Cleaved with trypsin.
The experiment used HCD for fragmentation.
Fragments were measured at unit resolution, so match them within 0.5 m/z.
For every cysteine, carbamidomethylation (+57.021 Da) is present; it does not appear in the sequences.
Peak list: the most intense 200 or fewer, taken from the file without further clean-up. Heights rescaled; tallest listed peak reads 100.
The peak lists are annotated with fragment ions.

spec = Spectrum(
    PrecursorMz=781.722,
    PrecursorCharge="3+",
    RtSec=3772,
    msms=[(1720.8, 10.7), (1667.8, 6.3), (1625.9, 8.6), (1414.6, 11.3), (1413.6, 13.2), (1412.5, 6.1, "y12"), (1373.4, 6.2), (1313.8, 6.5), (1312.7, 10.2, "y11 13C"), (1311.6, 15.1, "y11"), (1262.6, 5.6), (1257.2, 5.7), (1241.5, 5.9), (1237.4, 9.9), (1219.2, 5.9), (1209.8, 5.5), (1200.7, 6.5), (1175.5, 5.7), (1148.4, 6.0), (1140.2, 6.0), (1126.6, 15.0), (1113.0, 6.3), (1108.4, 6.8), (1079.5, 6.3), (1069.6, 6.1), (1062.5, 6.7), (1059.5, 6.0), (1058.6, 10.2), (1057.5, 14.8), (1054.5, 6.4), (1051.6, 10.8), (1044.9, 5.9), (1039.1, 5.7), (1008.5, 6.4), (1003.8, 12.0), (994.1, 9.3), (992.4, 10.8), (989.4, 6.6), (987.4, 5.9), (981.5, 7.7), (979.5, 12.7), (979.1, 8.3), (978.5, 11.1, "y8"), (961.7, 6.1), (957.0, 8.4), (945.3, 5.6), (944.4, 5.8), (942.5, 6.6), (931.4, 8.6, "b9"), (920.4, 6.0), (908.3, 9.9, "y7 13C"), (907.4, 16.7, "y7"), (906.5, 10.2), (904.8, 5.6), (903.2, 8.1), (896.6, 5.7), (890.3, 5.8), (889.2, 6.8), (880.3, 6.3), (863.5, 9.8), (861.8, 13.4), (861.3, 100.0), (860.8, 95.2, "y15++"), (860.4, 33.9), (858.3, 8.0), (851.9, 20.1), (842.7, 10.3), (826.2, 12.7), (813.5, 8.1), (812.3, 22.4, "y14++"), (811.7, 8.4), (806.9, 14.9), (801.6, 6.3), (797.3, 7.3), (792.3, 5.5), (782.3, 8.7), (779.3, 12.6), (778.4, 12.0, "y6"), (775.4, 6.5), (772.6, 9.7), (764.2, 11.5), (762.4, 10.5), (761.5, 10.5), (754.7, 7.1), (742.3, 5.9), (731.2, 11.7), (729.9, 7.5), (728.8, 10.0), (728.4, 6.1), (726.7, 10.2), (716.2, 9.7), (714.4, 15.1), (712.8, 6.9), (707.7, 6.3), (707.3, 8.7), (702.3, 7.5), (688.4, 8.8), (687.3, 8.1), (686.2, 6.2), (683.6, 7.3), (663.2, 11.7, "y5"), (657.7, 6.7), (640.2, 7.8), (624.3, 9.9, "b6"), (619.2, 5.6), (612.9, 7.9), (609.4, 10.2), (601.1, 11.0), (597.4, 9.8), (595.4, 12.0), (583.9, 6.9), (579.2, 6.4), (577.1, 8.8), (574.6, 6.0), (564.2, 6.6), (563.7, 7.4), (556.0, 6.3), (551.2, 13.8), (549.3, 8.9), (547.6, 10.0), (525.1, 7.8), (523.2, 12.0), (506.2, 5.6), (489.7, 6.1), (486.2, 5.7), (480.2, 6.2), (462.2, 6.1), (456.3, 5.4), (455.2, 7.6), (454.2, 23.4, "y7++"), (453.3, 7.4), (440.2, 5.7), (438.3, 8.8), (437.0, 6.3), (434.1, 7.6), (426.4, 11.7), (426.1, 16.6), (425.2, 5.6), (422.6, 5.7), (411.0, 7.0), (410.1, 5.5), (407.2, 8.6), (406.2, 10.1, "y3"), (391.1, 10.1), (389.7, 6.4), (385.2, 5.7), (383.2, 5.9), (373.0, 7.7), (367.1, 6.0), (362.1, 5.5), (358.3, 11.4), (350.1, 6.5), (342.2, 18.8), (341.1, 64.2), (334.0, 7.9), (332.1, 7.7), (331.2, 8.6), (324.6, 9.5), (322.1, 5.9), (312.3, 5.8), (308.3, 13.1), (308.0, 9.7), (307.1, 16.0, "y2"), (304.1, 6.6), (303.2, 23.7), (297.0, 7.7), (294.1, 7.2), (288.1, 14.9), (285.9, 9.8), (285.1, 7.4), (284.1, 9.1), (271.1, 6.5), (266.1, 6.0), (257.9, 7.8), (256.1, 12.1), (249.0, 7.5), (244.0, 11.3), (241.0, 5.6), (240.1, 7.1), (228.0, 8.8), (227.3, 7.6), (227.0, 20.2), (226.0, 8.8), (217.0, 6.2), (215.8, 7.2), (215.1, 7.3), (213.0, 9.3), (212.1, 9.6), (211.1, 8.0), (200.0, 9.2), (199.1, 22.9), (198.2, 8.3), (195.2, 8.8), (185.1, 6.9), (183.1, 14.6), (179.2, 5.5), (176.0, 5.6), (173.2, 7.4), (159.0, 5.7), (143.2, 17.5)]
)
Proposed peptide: AVPENLPPLTADFAEDKEVCK, probable
Peptide ends: one end was not made by the enzyme